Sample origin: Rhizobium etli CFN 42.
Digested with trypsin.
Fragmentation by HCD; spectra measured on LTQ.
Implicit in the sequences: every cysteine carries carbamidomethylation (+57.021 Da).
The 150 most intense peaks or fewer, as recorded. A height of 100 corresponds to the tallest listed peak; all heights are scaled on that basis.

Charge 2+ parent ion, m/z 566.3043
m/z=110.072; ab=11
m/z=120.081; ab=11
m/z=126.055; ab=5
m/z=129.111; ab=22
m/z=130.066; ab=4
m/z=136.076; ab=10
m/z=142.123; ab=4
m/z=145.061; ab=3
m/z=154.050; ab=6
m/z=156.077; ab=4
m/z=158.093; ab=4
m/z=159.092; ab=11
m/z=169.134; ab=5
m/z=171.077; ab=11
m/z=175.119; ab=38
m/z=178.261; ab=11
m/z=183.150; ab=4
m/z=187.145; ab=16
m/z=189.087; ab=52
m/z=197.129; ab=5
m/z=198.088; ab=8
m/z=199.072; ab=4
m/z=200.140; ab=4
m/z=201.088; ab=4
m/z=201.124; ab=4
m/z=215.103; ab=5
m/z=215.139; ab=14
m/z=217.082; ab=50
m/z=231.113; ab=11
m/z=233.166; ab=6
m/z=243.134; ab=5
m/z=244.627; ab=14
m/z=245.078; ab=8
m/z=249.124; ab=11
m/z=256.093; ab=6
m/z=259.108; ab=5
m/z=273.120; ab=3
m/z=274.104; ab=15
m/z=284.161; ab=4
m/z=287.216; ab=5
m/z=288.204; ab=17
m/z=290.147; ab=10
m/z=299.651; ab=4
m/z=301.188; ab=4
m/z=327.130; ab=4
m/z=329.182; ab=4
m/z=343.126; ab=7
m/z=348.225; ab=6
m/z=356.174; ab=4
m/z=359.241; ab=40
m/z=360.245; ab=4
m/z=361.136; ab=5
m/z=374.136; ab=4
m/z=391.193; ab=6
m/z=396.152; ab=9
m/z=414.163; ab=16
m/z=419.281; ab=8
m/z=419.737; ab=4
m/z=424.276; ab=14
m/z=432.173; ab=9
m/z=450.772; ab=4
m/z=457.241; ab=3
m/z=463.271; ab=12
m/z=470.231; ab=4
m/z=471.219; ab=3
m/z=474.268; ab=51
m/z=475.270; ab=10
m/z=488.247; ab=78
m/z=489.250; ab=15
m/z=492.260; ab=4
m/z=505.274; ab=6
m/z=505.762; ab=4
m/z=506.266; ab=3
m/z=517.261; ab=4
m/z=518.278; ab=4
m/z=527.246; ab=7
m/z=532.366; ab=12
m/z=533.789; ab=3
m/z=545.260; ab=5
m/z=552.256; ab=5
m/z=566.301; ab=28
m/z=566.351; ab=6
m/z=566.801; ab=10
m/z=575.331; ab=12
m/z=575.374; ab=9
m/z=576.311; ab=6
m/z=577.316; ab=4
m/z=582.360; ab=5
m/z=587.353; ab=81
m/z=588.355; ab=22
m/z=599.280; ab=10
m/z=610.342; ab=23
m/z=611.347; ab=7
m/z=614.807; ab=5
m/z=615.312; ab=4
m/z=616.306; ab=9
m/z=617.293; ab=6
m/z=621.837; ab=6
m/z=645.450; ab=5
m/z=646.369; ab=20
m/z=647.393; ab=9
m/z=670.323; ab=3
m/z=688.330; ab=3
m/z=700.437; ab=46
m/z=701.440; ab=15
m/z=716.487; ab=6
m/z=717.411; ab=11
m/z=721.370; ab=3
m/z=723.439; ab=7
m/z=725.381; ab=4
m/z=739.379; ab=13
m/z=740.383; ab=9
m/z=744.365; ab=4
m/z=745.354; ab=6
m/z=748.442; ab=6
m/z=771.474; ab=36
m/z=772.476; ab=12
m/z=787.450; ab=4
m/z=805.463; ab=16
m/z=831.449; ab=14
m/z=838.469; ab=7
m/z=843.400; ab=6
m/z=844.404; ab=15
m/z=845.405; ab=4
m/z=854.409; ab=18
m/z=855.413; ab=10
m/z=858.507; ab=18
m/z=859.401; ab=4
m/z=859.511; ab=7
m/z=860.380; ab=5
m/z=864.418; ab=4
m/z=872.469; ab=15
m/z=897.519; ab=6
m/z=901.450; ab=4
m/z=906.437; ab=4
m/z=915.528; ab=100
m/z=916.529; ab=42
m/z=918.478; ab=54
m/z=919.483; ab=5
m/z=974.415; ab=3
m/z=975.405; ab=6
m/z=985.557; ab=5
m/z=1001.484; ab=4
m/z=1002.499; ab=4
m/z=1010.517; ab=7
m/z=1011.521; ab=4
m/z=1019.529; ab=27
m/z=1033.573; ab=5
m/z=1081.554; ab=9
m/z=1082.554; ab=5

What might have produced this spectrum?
{"SEGSAILDAIR": "high"}

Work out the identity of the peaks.
  145.06 int. GS
  158.09 y1-NH3
  175.12 y1
  189.09 a2
  199.07 b2-H2O
  217.08 b2
  256.09 b3-H2O
  274.10 b3
  288.20 y2
  329.18 int. GSAI
  343.13 b4-H2O
  359.24 y3
  360.25 y3 isotope
  361.14 b4
  414.16 b5-H2O
  432.17 b5
  457.24 y4-NH3
  474.27 y4
  475.27 y4 isotope
  517.26 a6
  527.25 b6-H2O
  545.26 b6
  587.35 y5
  588.36 y5 isotope
  700.44 y6
  701.44 y6 isotope
  771.47 y7
  772.48 y7 isotope
  844.40 b9
  845.41 b9 isotope
  858.51 y8
  859.51 y8 isotope
  897.52 y9-H2O
  915.53 y9
  916.53 y9 isotope
Further peaks fit a co-eluting peptide: ITSNAATLWR (2+), giving b2 215.14, y4 575.33, y5 646.37, y6 717.41, y7 831.45, y8 918.48, y9 1019.53